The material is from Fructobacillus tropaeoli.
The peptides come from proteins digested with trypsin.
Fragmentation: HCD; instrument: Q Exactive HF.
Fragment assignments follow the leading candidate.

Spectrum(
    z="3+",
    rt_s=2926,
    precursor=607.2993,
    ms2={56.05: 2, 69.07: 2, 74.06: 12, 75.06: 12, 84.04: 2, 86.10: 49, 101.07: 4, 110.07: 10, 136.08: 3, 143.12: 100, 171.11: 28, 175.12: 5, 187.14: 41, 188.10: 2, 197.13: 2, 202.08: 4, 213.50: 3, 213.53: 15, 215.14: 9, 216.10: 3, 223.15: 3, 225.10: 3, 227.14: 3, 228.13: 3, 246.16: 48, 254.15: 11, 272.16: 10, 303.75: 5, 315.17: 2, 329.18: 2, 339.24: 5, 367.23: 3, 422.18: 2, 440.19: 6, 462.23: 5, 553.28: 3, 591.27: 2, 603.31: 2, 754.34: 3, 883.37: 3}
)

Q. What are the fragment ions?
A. 175.12 -> y1 | 246.16 -> y2 | 462.23 -> y4 | 591.27 -> y5 | 754.34 -> y6 | 883.37 -> y7 | 171.11 -> b2 | 272.16 -> b3 | 254.15 -> b3-H2O | 367.23 -> b4-H2O | 143.12 -> a2 | 187.14 -> internal IT-CO | 188.10 -> internal NT-CO | 197.13 -> internal IT-H2O | 215.14 -> internal IT | 216.10 -> internal NT | 225.10 -> internal SH | 228.13 -> internal IN | 329.18 -> internal TIN | 440.19 -> internal NTSH | 74.06 -> immonium T | 84.04 -> immonium E-H2O | 86.10 -> immonium L/I | 110.07 -> immonium H | 136.08 -> immonium Y

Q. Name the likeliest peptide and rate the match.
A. GITINTSHIEYETDAR (0.99)